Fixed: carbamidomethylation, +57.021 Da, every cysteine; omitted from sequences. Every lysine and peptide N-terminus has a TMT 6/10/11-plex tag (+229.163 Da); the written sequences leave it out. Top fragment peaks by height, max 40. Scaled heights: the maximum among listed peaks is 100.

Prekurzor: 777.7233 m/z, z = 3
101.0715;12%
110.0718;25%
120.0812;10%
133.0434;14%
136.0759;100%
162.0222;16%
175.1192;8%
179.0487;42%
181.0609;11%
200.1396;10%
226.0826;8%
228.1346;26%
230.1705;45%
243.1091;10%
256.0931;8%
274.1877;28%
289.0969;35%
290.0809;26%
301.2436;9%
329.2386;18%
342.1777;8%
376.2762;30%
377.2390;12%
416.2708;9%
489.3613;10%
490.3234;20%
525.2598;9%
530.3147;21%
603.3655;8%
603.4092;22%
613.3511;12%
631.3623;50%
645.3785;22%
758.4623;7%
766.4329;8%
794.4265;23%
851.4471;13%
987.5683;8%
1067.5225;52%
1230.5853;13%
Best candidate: VSNTYGTDYVQNLNLLQC
Chance of being right: 0.99
Could also be: none
Mods: only the fixed ones
Mass error: +2.8 ppm
Backbone bonds with an ion: 9 of 17
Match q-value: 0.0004
Neutral mass: 2330.148 Da
Stretches of unproven order: T7-D8, V10-Q17
Peak annotations: 101.0715 = immonium Q, 133.0434 = immonium C(cam), 136.0759 = immonium Y, 179.0487 = y1, 200.1396 = internal VQ-CO, 228.1346 = internal VQ, 230.1705 = intact tag, 243.1091 = internal QN, 289.0969 = y2-H2O, 290.0809 = y2-NH3, 301.2436 = a1, 329.2386 = b1, 342.1777 = internal VQN, 416.2708 = b2, 530.3147 = b3, 603.3655 = a4, 613.3511 = b4-H2O, 631.3623 = b4, 766.4329 = a5, 794.4265 = b5, 851.4471 = b6, 1067.5225 = b8, 1230.5853 = b9

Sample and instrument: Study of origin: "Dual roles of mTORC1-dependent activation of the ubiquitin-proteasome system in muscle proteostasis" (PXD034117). Sample organism: Mus musculus. Sample details: material: skeletal muscle. Proteins were digested with trypsin. Tandem mass spectra were obtained on Q Exactive HF.